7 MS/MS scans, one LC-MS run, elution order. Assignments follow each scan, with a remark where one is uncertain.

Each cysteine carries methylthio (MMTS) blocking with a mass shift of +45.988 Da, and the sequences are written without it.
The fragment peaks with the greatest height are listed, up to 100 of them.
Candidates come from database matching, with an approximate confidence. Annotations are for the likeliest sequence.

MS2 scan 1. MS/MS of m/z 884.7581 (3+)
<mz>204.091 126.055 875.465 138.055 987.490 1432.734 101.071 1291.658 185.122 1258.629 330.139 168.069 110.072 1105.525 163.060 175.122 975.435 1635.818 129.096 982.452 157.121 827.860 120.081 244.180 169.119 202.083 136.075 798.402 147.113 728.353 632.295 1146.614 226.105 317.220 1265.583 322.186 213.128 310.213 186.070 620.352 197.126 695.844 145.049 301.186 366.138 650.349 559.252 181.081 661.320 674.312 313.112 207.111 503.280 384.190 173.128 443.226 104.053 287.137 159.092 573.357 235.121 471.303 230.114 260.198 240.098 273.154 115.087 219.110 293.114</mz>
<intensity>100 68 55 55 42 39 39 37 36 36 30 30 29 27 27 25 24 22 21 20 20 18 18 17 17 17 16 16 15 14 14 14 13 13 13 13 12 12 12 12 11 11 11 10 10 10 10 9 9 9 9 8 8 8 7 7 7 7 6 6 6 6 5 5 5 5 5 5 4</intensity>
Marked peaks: [(147.113, "y(1)"), (317.220, "y(3)"), (503.280, "y(5)"), (650.349, "y(6)"), (875.465, "y(8)"), (1258.629, "y(12)"), (1105.525, "y(21)(2+)"), (202.083, "b(2)"), (330.139, "b(3)"), (443.226, "b(4)"), (632.295, "b(12)(2+)"), (313.112, "b(3)-17"), (287.137, "int SAQ"), (384.190, "int PSAQ"), (559.252, "int PQFGE"), (101.071, "imm. Q"), (104.053, "imm. M"), (110.072, "imm. H"), (120.081, "imm. F")]
Leading candidate: SNQLFN[Deamidated]GHGGHLMPSAQPQFGELGK
Posterior probability: 0.85

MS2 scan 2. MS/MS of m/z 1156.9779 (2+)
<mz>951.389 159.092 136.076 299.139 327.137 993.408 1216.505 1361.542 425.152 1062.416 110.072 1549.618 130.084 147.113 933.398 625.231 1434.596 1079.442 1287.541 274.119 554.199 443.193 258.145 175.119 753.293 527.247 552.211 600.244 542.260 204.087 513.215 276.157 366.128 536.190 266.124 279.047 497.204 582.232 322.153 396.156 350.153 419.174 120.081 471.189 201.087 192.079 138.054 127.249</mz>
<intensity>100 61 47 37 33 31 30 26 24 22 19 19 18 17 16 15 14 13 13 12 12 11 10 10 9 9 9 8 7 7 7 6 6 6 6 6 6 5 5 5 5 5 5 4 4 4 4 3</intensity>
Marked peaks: [(147.113, "y(1)"), (276.157, "y(2)"), (425.152, "y(3)"), (554.199, "y(4)"), (625.231, "y(5)"), (753.293, "y(6)"), (951.389, "y(8)"), (1079.442, "y(9)"), (1216.505, "y(10)"), (1287.541, "y(11)"), (1434.596, "y(12)"), (1549.618, "y(13)"), (993.408, "y(16)(2+)"), (327.137, "b(2)"), (513.215, "b(3)"), (600.244, "b(4)"), (1361.542, "b(10)"), (130.084, "y(1)-17"), (258.145, "y(2)-18"), (536.190, "y(4)-18"), (933.398, "y(8)-18"), (1062.416, "y(9)-17"), (582.232, "b(4)-18"), (299.139, "a(2)"), (201.087, "int AE"), (266.124, "int HQ"), (274.119, "int WS"), (279.047, "int EC"), (366.128, "int SYD"), (497.204, "int YDFA"), (527.247, "int PTQAE"), (552.211, "int WSYD"), (110.072, "imm. H"), (120.081, "imm. F"), (136.076, "imm. Y"), (159.092, "imm. W")]
Leading candidate: YYWSYDFAHQPTQAECEK picked at isotope +1
Posterior probability: 0.99

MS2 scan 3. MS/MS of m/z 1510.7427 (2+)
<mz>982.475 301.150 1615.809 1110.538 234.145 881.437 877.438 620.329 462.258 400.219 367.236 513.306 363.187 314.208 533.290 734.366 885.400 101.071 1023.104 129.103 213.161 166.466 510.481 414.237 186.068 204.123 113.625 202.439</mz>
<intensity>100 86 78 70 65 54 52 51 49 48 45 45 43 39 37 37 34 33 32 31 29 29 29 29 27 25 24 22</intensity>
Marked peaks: [(234.145, "y(2)"), (363.187, "y(3)"), (462.258, "y(4)"), (533.290, "y(5)"), (620.329, "y(6)"), (734.366, "y(7)"), (881.437, "y(8)"), (982.475, "y(9)"), (1110.538, "y(10)"), (213.161, "b(2)"), (314.208, "b(3)"), (513.306, "b(5)"), (877.438, "b(8)"), (129.103, "y(1)-18"), (367.236, "b(4)-18"), (301.150, "int TAQ"), (414.237, "int ITAQ"), (101.071, "imm. Q")]
Leading candidate: VITAQYNSPAGLYSSENIQTFNSAVESK picked at isotope +2
Posterior probability: 0.90

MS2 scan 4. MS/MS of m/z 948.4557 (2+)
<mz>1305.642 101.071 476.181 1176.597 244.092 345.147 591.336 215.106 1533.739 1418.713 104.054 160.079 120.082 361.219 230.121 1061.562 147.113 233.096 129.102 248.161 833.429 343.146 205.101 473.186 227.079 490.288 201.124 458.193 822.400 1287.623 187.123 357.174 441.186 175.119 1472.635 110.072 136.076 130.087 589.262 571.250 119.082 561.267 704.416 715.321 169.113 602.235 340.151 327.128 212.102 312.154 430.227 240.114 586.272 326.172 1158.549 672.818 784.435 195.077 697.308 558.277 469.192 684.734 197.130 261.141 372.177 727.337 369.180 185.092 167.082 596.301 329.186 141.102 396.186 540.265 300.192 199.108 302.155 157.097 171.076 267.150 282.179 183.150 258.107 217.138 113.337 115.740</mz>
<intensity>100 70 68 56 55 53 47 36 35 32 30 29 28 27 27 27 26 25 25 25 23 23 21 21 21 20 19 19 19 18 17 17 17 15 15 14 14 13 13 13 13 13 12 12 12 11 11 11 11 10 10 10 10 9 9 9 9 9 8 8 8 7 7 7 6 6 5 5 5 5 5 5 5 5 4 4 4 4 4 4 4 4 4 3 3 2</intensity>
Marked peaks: [(147.113, "y(1)"), (248.161, "y(2)"), (490.288, "y(4)"), (591.336, "y(5)"), (704.416, "y(6)"), (1061.562, "y(9)"), (1176.597, "y(10)"), (1305.642, "y(11)"), (1418.713, "y(12)"), (1533.739, "y(13)"), (233.096, "b(2)"), (476.181, "b(4)"), (589.262, "b(5)"), (129.102, "y(1)-18"), (130.087, "y(1)-17"), (1287.623, "y(11)-18"), (822.400, "y(14)-18(2+)"), (343.146, "b(3)-18"), (571.250, "b(5)-18"), (205.101, "a(2)"), (561.267, "a(5)"), (244.092, "int QD"), (357.174, "int QDI"), (473.186, "int DIED"), (101.071, "imm. Q"), (104.054, "imm. M")]
Leading candidate: MTQDIEDIDEITELTK picked at isotope +2
Posterior probability: 0.99

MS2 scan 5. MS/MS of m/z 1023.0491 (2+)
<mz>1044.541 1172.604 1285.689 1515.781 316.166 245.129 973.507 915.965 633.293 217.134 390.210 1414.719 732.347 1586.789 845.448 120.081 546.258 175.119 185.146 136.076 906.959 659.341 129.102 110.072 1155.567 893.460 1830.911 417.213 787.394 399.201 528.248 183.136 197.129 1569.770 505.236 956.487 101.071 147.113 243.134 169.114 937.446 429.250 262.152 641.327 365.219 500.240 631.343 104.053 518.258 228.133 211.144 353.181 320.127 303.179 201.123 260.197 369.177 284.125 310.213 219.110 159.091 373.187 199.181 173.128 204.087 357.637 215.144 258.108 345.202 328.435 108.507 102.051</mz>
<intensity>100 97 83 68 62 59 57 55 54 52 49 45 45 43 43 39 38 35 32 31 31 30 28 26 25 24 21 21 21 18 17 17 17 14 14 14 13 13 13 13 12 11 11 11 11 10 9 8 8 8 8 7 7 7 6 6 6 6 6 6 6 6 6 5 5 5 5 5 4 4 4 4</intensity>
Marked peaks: [(175.119, "y(1)"), (303.179, "y(2)"), (390.210, "y(3)"), (505.236, "y(4)"), (633.293, "y(5)"), (845.448, "y(7)"), (973.507, "y(8)"), (1044.541, "y(9)"), (1172.604, "y(10)"), (1285.689, "y(11)"), (1414.719, "y(12)"), (1515.781, "y(13)"), (1830.911, "y(16)"), (915.965, "y(16)(2+)"), (310.213, "b(3)"), (373.187, "y(3)-17"), (956.487, "y(8)-17"), (1155.567, "y(10)-17"), (1569.770, "y(14)-17"), (906.959, "y(16)-18(2+)"), (197.129, "int VP"), (217.134, "int PF-28"), (228.133, "int VQ"), (243.134, "int EL"), (245.129, "int PF"), (316.166, "int PFA"), (417.213, "int PFAT"), (546.258, "int PFATE"), (659.341, "int PFATEL"), (101.071, "imm. Q"), (120.081, "imm. F")]
Leading candidate: LVPFATELQAQLVQDSQR picked at isotope +2
Posterior probability: 0.99

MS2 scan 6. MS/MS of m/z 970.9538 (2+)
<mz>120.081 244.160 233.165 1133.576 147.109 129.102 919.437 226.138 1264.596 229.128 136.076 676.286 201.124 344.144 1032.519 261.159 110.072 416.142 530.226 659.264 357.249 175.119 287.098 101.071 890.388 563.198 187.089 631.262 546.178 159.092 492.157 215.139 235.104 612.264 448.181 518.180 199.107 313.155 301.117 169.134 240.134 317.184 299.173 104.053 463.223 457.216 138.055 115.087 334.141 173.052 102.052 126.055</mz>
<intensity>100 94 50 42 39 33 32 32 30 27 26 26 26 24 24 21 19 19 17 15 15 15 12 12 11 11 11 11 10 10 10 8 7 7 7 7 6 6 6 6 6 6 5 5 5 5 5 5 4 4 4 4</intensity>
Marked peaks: [(357.249, "y(3)"), (919.437, "y(8)"), (1032.519, "y(9)"), (1133.576, "y(10)"), (1264.596, "y(11)"), (261.159, "b(2)"), (676.286, "b(6)"), (129.102, "y(1)-18"), (530.226, "b(5)-17"), (659.264, "b(6)-17"), (233.165, "a(2)"), (215.139, "int TL"), (287.098, "int DGN"), (416.142, "int DGNE"), (492.157, "int DCNL"), (104.053, "imm. M"), (120.081, "imm. F")]
Leading candidate: FLDGNEMTLADCNLLPK picked at isotope +1
Posterior probability: 0.90

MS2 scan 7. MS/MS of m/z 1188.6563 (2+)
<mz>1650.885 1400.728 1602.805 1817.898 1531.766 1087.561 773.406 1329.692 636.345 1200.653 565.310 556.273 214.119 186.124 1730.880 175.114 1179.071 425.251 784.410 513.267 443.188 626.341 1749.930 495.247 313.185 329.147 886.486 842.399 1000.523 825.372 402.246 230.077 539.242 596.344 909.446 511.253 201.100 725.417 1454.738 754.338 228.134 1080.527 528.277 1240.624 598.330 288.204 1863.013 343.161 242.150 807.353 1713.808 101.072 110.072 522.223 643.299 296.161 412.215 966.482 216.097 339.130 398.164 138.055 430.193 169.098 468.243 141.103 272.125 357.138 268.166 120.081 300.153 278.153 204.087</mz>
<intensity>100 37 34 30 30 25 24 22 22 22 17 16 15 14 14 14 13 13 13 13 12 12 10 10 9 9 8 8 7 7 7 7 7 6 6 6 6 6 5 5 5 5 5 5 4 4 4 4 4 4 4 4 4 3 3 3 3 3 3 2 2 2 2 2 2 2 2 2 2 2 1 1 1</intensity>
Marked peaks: [(425.251, "y(3)"), (784.410, "y(6)"), (1240.624, "y(10)"), (1454.738, "y(12)"), (1650.885, "y(14)"), (1749.930, "y(15)"), (1863.013, "y(16)"), (513.267, "b(5)"), (626.341, "b(6)"), (725.417, "b(7)"), (296.161, "b(3)-18"), (495.247, "b(5)-18"), (313.185, "int ALQ"), (101.072, "imm. Q"), (110.072, "imm. H"), (120.081, "imm. F")]
Leading candidate: EALQALVPVTIEVEVPFDLHR picked at isotope +1
Posterior probability: 0.80

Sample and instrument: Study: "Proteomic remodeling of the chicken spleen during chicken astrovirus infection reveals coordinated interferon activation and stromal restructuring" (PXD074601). The material is from Gallus gallus. Recorded for this sample: strain: specific-pathogen-free White Leghorn; material: spleen; time: 4 days post-infection. Digestion protease: trypsin. The instrument in this experiment was Q Exactive.